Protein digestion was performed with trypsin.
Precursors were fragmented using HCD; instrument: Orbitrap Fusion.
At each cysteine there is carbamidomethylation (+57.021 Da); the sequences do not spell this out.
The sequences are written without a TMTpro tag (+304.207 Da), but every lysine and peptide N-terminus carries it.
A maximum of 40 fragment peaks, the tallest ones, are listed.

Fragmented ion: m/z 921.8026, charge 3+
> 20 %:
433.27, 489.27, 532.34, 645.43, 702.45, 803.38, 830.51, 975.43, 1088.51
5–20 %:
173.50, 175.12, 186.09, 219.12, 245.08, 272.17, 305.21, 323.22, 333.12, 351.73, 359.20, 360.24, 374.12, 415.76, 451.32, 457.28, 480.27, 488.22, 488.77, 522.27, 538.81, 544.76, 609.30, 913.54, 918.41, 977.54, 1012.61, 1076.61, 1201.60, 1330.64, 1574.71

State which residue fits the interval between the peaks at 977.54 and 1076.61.
Gap: 99.07 | Match: valine (V) | Residue mass: 99.07

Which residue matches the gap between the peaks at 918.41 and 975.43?
The peaks are 57.02 apart, matching glycine (G) with residue mass 57.02.

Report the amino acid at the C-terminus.
Residue: arginine (R).

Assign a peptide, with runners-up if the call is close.
QVLGQM(ox)VIDEELLGDGHSYSPR
Reliability: 99%

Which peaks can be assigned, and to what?
175.12 y_1, 272.17 y_2, 359.20 y_3, 522.27 y_4, 609.30 y_5, 803.38 y_7, 918.41 y_8, 975.43 y_9, 488.22 y_9++, 1088.51 y_10, 544.76 y_10++, 1201.60 y_11, 1330.64 y_12, 1574.71 y_14, 433.27 b_1, 532.34 b_2, 645.43 b_3, 702.45 b_4, 830.51 b_5, 977.54 b_6, 1076.61 b_7, 913.54 b_6-CH4SO, 1012.61 b_7-CH4SO, 186.09 internal GQ, 245.08 internal DE, 333.12 internal GQM(ox), 374.12 internal DEE, 305.21 tag ion

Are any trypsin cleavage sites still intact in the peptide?
Missed cleavages: none.

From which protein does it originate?
Proteasome subunit beta type-4 (Psmb4, G3V8U9), residues 185 to 206.

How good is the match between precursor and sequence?
Compared with the calculated m/z (921.8029), the error amounts to -0.4 ppm.

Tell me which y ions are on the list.
y1, y2, y3, y4, y5, y7, y8, y9, y10, y11, y12 and y14.